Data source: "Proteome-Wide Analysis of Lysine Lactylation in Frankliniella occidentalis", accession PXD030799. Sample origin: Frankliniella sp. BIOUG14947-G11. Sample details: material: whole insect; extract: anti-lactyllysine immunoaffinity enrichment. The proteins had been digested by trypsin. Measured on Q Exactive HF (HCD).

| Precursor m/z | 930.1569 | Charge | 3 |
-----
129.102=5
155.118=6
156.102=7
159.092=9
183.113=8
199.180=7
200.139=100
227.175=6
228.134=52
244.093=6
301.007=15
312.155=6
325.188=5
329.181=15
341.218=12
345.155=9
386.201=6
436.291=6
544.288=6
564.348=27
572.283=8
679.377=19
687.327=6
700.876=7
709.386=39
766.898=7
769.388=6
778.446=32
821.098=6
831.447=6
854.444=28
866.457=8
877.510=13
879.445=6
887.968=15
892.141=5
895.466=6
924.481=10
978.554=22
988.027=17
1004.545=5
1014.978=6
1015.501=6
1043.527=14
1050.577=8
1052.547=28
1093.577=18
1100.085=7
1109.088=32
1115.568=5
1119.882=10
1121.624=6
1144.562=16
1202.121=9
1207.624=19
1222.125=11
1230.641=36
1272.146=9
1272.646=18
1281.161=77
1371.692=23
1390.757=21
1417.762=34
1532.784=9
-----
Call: no confident match
Observed mass: 2787.449 Da